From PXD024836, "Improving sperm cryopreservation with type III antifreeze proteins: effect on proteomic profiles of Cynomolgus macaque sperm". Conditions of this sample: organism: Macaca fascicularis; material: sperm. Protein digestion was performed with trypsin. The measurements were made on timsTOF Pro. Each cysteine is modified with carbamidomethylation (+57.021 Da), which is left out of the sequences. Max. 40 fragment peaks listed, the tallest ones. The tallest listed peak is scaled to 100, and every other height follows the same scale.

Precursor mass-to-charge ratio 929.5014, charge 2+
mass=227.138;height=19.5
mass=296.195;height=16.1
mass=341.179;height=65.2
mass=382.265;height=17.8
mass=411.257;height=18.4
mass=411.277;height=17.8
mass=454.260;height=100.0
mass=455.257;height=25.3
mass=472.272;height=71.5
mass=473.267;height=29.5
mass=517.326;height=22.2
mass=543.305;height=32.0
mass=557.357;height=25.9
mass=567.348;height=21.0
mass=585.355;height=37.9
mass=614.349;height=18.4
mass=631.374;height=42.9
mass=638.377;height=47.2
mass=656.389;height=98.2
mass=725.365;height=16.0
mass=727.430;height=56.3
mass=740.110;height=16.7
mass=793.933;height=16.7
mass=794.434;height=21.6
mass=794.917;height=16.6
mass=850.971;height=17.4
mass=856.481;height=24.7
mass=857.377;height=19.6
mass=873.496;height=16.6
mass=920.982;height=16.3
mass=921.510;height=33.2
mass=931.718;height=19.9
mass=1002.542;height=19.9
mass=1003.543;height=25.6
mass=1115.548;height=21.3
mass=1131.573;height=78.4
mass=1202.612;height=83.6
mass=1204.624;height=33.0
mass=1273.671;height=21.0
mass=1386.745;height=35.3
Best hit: SAISLLAAEEEINQ(deam)LKK
Match probability: 0.80
Next best: SAISLLAAEEEIN(deam)QLKK 0.05
Neutral mass: 1856.988 Da
Ion assignments (best match): 517.326 y(4) | 631.374 y(5) | 873.496 y(7) | 1002.542 y(8) | 1131.573 y(9) | 1202.612 y(10) | 1273.671 y(11) | 1386.745 y(12) | 793.933 y(14)^2+ | 472.272 b(5) | 585.355 b(6) | 656.389 b(7) | 727.430 b(8) | 856.481 b(9) | 614.349 y(5)-NH3 | 341.179 b(4)-H2O | 454.260 b(5)-H2O | 567.348 b(6)-H2O | 638.377 b(7)-H2O | 920.982 parent-NH3^2+ | 794.434 y(14)^2+ isotope